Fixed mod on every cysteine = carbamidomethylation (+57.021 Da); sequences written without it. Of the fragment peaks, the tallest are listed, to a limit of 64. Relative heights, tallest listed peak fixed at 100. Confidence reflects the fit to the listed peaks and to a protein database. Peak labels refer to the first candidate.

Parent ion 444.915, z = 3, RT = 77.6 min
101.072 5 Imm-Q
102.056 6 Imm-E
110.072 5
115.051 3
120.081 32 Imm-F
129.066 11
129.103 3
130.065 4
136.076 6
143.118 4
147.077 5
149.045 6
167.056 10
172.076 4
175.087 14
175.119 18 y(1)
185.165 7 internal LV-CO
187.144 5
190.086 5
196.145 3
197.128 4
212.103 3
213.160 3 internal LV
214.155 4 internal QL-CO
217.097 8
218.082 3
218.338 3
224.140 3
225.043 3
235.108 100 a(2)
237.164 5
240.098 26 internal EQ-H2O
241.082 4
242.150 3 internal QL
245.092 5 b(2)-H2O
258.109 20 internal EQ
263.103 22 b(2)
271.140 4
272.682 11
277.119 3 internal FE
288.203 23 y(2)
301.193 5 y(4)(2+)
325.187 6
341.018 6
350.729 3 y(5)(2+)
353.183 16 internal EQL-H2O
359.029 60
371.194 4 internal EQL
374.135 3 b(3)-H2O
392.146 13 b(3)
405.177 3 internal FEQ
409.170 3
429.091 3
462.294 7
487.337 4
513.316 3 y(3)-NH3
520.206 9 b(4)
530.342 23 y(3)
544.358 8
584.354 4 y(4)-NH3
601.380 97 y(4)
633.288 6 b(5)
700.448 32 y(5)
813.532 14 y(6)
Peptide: DFEQLVAK[+114.0429]LR
Posterior probability: 99%
Mods: a diglycine remnant of ubiquitin on K8
Molecular formula: C59H97N17O18
Calculated monoisotopic mass: 1331.7197 Da
Explained intensity: 68%
Backbone bonds with an ion: 8 of 9
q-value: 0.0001
Taxon: Homo sapiens
Measured neutral mass: 1331.723 Da
Residues whose order the peaks leave open: D1-F2

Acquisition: The sample material stems from Homo sapiens. The sample: strain: U2OS; material: cells; treatment: MG132 (proteasome inhibitor); dose: 10 µM; time: 4 h; medium: DMEM with 10% fetal bovine serum; extract: diGly (K-ε-GG) antibody enrichment; fraction: pool P1. Peptides were produced with trypsin as the protease. Instrument = Q Exactive; fragmentation = HCD.